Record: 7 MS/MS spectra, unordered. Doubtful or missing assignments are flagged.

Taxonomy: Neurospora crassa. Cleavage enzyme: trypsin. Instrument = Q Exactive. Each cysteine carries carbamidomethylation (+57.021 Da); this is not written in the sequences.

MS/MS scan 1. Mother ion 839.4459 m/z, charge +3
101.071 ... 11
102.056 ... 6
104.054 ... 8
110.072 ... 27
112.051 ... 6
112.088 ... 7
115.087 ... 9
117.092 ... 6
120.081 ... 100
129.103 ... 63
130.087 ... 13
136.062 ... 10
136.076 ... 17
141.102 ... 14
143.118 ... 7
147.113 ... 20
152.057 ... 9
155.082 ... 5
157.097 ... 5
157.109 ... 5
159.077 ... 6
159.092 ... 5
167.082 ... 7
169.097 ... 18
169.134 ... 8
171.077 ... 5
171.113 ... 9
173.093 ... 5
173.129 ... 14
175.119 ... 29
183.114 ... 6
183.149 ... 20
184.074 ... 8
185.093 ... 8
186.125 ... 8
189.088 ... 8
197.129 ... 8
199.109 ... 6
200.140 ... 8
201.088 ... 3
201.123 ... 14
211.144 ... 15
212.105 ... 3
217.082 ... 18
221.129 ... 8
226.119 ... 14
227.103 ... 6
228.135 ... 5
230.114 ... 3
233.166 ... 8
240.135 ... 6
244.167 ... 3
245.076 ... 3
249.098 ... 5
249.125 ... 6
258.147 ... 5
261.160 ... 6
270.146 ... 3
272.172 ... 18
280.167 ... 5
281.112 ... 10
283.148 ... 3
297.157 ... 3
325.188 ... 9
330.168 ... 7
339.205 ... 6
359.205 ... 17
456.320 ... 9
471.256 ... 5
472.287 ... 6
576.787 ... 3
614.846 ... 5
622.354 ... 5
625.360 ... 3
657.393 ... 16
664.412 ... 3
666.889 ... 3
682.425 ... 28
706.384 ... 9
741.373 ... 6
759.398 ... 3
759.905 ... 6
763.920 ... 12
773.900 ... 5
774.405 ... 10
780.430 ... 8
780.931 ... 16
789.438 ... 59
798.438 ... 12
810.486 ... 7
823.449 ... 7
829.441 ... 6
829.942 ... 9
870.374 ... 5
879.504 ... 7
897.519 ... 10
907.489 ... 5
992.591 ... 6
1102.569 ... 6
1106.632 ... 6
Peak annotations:
175.119  y1
272.172  y2
359.205  y3
472.287  y4
682.425  y6
810.486  y7
129.103  b2^2
1102.569  b10
157.109  y1-H2O
228.135  y4-NH3^2
664.412  y6-H2O
879.504  y8-H3PO4
992.591  y9-H3PO4
1106.632  y10-H3PO4
101.071  Imm-Q
102.056  Imm-E
112.088  Imm-R-NH3
Likeliest peptide: KKEDSISLNSPLNIS(ph)QPLISPR [secure, 98%]
Intensity explained: 22%
From protein: Rho GTPase activator (NCU00196, U9W393)
Protein's organism: Neurospora crassa
Order not shown by the fragments: E3-S10, P11-S15, P17-L18

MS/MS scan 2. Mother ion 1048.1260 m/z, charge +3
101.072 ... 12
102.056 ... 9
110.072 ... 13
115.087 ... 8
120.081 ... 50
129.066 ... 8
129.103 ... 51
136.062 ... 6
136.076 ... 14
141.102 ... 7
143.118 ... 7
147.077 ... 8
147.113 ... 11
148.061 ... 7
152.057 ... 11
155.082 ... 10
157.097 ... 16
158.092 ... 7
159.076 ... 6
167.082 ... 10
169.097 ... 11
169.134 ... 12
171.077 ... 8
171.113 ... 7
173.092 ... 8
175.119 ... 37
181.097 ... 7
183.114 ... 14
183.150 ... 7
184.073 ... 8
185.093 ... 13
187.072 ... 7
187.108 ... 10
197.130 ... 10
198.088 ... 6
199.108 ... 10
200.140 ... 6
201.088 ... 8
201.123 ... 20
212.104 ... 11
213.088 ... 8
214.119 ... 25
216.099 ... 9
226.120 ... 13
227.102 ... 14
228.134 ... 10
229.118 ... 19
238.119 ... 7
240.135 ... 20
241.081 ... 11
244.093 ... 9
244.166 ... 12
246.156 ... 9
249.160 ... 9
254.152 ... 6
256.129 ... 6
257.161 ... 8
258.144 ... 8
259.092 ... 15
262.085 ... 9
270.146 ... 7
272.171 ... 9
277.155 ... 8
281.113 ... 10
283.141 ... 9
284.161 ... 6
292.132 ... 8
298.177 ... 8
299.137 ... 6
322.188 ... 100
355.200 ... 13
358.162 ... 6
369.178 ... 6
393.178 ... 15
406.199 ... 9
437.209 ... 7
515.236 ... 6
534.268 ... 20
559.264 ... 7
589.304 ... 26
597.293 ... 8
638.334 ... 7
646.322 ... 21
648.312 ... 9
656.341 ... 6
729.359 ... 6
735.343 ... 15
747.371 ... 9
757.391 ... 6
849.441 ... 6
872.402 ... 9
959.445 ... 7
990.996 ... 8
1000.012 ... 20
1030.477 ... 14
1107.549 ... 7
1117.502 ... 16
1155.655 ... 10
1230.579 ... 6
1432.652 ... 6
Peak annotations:
175.119  y1
322.188  y2
534.268  y4
648.312  y5
735.343  y6
872.402  y7
1030.477  y9
1117.502  y10
1230.579  y11
1432.652  y13
157.097  b2
214.119  b3
158.092  y1-NH3
129.103  a2
228.134  internal VGA
240.135  internal ISG-H2O
258.144  internal ISG
299.137  internal SNP
110.072  Imm-H
120.081  Imm-F
Likeliest peptide: GVGAS(ph)TSSLNLLDDDNASDISGTHSNPDFR [outside chance, 25%] or GVGASTS(ph)SLNLLDDDNASDISGTHSNPDFR [outside chance, 20%] or GVGAST(ph)SSLNLLDDDNASDISGTHSNPDFR [outside chance, 20%] or GVGASTSS(ph)LNLLDDDNASDISGTHSNPDFR [outside chance, 20%]
The doubt is over which residue is modified.
From protein: Nuclear distribution protein nudE homolog 1 (ro-11, O13335)
Protein's organism: Neurospora crassa

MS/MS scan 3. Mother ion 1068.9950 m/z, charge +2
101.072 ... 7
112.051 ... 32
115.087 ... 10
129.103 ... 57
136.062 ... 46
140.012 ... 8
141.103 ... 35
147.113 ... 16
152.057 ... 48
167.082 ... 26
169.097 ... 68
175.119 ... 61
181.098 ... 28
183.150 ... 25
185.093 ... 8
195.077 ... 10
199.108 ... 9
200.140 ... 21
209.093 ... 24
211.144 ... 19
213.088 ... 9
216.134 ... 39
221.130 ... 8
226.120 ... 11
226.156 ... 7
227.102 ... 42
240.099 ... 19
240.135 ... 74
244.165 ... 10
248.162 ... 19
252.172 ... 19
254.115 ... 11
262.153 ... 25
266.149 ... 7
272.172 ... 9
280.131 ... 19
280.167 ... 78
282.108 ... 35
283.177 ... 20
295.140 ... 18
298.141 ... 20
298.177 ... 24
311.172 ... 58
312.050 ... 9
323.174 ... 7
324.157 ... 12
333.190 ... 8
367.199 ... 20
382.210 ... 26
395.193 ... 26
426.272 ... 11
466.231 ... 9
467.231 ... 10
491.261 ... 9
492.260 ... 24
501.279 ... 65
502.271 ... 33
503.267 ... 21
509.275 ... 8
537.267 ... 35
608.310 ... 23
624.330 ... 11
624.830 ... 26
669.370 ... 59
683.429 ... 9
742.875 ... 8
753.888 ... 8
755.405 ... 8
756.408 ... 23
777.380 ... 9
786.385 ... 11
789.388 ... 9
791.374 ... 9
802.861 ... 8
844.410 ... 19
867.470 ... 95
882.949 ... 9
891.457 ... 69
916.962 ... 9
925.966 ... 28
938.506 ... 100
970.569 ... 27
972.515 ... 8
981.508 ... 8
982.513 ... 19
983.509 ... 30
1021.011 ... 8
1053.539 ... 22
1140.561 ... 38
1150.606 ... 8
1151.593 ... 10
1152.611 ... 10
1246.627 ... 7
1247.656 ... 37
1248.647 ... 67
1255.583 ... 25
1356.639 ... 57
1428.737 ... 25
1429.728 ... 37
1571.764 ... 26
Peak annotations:
175.119  y1
262.153  y2
333.190  y3
501.279  y5
669.370  y7
867.470  y9
938.506  y10
1053.539  y11
1140.561  y12
1255.583  y13
1356.639  y14
742.875  y15^2
1571.764  y16
786.385  y16^2
891.457  y18^2
777.380  y16-H2O^2
882.949  y18-NH3^2
925.966  y19-H3PO4^2
240.135  internal APA
266.149  internal PAP
280.167  internal PLS-H2O
298.177  internal PLS
311.172  internal APAA
367.199  internal APTP
426.272  internal PLSK
Likeliest peptide: TSS(ph)PLSKTDSDAPTPAPAASR [probable, 90%]
Intensity explained: 40%
From protein: Arf GTPase-activating protein (NCU08811, Q7S8S4)
Protein's organism: Neurospora crassa
Order not shown by the fragments: T1-S3, P4-L5, P13-T14, P15-A16, P17-A18

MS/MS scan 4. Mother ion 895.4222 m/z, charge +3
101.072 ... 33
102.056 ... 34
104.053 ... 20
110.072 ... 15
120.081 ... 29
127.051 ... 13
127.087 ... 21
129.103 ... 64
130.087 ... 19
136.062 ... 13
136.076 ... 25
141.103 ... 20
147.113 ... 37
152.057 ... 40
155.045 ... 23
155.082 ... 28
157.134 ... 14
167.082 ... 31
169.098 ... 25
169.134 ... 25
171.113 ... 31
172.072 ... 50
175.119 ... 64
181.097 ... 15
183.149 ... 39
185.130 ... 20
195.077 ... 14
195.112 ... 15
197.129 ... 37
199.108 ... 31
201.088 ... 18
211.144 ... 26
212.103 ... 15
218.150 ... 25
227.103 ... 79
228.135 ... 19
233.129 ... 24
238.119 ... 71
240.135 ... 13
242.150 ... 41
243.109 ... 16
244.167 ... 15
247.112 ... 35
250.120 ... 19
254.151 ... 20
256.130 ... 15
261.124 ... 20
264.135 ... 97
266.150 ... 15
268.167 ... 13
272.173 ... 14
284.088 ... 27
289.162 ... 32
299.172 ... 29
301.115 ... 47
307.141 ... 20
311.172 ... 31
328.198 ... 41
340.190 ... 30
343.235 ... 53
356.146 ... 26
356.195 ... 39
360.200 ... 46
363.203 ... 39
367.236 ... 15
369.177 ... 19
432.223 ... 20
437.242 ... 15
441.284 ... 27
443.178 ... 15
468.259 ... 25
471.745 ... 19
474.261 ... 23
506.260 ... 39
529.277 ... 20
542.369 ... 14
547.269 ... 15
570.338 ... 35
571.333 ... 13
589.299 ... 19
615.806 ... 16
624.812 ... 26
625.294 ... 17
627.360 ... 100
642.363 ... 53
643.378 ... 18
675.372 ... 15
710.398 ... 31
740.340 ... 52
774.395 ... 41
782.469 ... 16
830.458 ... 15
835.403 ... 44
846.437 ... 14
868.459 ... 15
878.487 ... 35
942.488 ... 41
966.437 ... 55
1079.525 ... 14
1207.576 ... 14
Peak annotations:
175.119  y1
289.162  y2
360.200  y3
570.338  y5
627.360  y6
774.395  y7
942.488  y9
471.745  y9^2
211.144  b2
740.340  b7
966.437  b9
1079.525  b10
1207.576  b11
710.398  y7-CH4SO
878.487  y9-CH4SO
506.260  y10-H3PO4^2
571.333  b6-H3PO4
642.363  b7-H3PO4
868.459  b9-H3PO4
183.149  a2
238.119  internal GPT-H2O
256.130  internal GPT
266.150  internal PPA
268.167  internal IGP
299.172  internal QIG
340.190  internal PEI
363.203  internal PPPA
589.299  internal PPPAPE
101.072  Imm-Q
102.056  Imm-E
104.053  Imm-M
Likeliest peptide: LPS(ph)PPPAPEIQIGPTS(ph)PAM(ox)GPIANR [probable, 90%] or LPS(ph)PPPAPEIQIGPT(ph)SPAM(ox)GPIANR [outside chance, 5%]
The doubt is over which residue is modified.
Intensity explained: 38%
From protein: Mob1 family protein (mob1-2, Q7S9M7)
Protein's organism: Neurospora crassa
Order not shown by the fragments: L1-P2, S3-A7, P8-E9, I12-S16, P17-A18, P21-I22

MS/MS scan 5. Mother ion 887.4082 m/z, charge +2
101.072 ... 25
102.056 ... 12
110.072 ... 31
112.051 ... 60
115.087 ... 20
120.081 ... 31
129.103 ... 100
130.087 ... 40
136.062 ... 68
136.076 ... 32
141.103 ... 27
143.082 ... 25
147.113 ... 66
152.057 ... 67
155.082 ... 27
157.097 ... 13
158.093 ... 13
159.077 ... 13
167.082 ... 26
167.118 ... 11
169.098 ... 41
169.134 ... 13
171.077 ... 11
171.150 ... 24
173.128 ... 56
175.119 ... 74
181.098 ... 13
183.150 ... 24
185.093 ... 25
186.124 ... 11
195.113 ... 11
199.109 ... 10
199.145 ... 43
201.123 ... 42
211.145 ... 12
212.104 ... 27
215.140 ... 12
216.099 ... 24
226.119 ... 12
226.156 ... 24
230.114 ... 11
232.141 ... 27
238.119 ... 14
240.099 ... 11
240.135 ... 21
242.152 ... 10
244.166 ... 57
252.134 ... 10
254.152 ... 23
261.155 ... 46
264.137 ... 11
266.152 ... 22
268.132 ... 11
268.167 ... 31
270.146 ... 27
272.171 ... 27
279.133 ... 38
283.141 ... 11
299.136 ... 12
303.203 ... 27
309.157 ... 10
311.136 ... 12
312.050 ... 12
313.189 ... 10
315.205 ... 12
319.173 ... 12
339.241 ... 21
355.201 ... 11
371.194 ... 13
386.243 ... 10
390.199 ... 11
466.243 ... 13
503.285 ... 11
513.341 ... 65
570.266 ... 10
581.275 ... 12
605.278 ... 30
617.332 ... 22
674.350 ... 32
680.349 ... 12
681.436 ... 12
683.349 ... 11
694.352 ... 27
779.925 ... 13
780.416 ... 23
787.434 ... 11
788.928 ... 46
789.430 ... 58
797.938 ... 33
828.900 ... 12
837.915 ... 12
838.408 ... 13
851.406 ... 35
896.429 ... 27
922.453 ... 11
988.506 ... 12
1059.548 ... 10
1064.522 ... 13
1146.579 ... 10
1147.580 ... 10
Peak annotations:
175.119  y1
232.141  y2
319.173  y3
466.243  y4
581.275  y5
680.349  y6
851.406  y9
922.453  y10
199.145  b2
158.093  y1-NH3
171.150  a2
120.081  Imm-F
Likeliest peptide: VVIT(ph)GGSSAAGGGVDFSGR [uncertain, 40%] or VVITGGSS(ph)AAGGGVDFSGR [outside chance, 30%] or VVITGGS(ph)SAAGGGVDFSGR [outside chance, 20%]
The doubt is over which residue is modified.
From protein: Chromatin-remodeling ATPase INO80 (crf2-1, Q872I5)
Protein's organism: Neurospora crassa
Probably mixed in: SLS(ph)TSASASNLGNLEGGK [z=2] - y1 147.113, b2 201.123, y3 261.155, y4 390.199, y5 503.285, y6 617.332, y7 674.350, y8 787.434, y10 988.506, y11 1059.548, y12 1146.579

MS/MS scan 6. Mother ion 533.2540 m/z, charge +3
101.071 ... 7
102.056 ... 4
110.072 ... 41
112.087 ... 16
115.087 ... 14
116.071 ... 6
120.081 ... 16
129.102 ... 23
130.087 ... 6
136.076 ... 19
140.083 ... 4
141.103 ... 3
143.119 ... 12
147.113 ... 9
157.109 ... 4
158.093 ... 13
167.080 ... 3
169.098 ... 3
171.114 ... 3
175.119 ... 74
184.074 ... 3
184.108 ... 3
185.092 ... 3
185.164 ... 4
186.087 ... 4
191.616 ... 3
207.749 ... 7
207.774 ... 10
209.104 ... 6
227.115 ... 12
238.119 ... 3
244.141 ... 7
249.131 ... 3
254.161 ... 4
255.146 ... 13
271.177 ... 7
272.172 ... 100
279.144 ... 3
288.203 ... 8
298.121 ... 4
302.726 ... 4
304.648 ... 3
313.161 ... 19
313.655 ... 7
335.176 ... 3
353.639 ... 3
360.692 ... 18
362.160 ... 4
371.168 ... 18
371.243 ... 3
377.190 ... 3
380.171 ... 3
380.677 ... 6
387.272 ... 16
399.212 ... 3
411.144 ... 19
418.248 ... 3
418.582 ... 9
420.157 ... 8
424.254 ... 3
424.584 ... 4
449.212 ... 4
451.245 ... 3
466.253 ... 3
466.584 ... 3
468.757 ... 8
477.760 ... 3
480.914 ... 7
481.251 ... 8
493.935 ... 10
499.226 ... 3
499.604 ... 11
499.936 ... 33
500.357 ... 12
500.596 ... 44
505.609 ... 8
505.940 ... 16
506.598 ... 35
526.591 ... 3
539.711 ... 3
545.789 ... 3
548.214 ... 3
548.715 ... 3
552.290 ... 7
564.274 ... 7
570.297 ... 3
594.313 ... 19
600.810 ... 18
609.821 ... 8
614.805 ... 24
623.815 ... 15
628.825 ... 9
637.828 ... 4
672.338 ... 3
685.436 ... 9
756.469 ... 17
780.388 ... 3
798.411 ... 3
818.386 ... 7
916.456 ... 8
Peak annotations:
175.119  y1
272.172  y2
564.274  y4
360.692  y5^2
545.789  y9^2
594.313  y10^2
244.141  b2
411.144  b3
157.109  y1-H2O
158.093  y1-NH3
254.161  y2-H2O
255.146  y2-NH3
818.386  y6-NH3
628.825  y11-H3PO4^2
227.115  b2-NH3
313.161  b3-H3PO4
481.251  b5-H3PO4
552.290  b6-H3PO4
780.388  b8-H3PO4
468.757  b9-H3PO4^2
614.805  b11-H3PO4^2
500.596  p-H3PO4^3
141.103  internal PA-CO
169.098  internal PA
449.212  internal RYE
102.056  Imm-E
112.087  Imm-R-NH3
136.076  Imm-Y
Likeliest peptide: SRS(ph)PAALDRYEPR [secure, 99%]
Intensity explained: 46%
From protein: Arsenite resistance protein Ars2 (NCU02800, Q7SEL2)
Protein's organism: Neurospora crassa
Order not shown by the fragments: S1-R2, A5-D8, Y10-E11

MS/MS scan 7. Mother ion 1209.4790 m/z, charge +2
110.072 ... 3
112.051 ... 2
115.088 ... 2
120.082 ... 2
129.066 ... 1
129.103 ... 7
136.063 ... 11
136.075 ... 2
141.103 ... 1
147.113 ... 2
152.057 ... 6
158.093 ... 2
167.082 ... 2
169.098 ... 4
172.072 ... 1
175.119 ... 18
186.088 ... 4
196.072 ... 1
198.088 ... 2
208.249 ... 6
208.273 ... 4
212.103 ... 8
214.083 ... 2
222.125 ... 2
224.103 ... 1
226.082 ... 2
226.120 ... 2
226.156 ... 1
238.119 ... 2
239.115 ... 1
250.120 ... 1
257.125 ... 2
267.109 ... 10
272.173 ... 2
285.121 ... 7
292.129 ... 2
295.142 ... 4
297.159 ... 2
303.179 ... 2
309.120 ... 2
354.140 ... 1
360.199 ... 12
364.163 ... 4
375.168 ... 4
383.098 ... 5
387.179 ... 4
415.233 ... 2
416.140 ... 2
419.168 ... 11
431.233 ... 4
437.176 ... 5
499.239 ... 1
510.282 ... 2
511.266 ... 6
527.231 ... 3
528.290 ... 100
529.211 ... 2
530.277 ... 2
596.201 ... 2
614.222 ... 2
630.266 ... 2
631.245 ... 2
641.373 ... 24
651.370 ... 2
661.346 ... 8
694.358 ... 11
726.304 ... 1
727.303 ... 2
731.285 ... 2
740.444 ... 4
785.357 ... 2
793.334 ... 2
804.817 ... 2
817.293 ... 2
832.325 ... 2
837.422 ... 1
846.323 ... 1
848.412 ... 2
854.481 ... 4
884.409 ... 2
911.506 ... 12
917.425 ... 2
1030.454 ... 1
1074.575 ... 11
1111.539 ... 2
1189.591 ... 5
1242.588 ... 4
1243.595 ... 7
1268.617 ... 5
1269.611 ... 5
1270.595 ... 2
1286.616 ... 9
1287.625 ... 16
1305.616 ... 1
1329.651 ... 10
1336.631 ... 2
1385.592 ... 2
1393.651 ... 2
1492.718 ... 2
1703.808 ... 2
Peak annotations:
175.119  y1
303.179  y2
360.199  y3
431.233  y4
528.290  y5
641.373  y6
740.444  y7
854.481  y8
911.506  y9
1074.575  y10
1189.591  y11
1336.631  y12
1393.651  y13
884.409  y16^2
383.098  b4
158.093  y1-NH3
511.266  y5-NH3
1329.651  y13-CH4SO
1492.718  y14-CH4SO
1703.808  y16-CH4SO
214.083  b3-H3PO4
285.121  b4-H3PO4
129.066  internal GA
141.103  internal PA-CO
169.098  internal PA
172.072  internal GN
186.088  internal GQ
212.103  internal PN
226.120  internal PAG
257.125  internal AGQ
375.168  internal PNY
136.075  Imm-Y
Likeliest peptide: SS(ph)GAST(ph)PNYGM(ox)DYGNVLPAGQR [uncertain, 50%] or S(ph)SGAST(ph)PNYGM(ox)DYGNVLPAGQR [outside chance, 30%] or SS(ph)GAS(ph)TPNYGM(ox)DYGNVLPAGQR [outside chance, 5%] or S(ph)SGAS(ph)TPNYGM(ox)DYGNVLPAGQR [outside chance, 5%]
The doubt is over which residue is modified.
From protein: 1,3-beta-glucan synthase (do, Q7S0A7)
Protein's organism: Neurospora crassa